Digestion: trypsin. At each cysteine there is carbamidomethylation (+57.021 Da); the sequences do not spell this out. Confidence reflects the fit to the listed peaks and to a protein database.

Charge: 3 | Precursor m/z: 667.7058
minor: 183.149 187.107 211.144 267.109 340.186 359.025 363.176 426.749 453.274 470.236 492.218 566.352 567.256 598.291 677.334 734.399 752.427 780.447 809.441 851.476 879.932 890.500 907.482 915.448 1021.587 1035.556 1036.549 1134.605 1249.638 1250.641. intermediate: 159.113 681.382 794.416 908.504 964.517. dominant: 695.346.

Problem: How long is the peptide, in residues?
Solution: Peptide length = 20 residues.

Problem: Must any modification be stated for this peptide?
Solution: Modifications to report: none.

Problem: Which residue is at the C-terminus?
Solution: Lysine (K).

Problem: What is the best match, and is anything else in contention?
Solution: SVPIELLDVAGLVPGAHEGK (confidence 0.99)

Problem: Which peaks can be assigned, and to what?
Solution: a2 (159.113) | int(PI-CO) (183.149) | b2 (187.107) | int(PI) (211.144) | int(HE) (267.109) | int(PIE) (340.186) | int(PGAH) (363.176) | y4 (470.236) | int(PGAHE) (492.218) | int(PIELL) (566.352) | y6 (598.291) | y7-H2O (677.334) | int(PIELLD) (681.382) | y7 (695.346) | y8 (794.416) | b18-H2O++ (890.500) | y9 (907.482) | y10 (964.517) | y11 (1035.556) | y12 (1134.605) | y13 (1249.638) | y13 isotope (1250.641)

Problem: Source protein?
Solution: OBG-type G domain-containing protein (SMACR_06550, A0A8S8ZW52), residues 74 to 93.

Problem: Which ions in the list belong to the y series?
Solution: y4, y6, y7, y8, y9, y10, y11, y12 and y13.

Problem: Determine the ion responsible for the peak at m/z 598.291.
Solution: That peak, m/z 598.291, is y6: the last 6 residues (GAHEGK), charge 1+.

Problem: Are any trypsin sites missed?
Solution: No.